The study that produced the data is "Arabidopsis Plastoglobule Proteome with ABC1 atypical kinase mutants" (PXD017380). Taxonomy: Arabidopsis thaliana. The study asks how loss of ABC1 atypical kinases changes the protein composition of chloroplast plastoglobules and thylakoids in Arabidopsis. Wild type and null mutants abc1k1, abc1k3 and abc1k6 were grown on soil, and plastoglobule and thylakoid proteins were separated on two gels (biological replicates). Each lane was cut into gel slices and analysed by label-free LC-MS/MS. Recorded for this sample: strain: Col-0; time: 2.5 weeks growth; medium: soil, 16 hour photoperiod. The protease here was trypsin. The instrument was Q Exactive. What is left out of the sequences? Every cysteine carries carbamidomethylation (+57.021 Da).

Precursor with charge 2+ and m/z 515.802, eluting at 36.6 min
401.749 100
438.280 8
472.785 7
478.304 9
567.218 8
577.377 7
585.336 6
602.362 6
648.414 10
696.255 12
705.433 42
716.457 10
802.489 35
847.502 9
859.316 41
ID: LDPGAVLFAK, 0.99
Mods: none; Theoretical neutral mass: 1029.5859 Da; Neutral mass: 1029.589 Da
Peak assignments:
y8++ 401.749
y7 705.433
y8 802.489
y6 648.414
y4 478.304
y5 577.377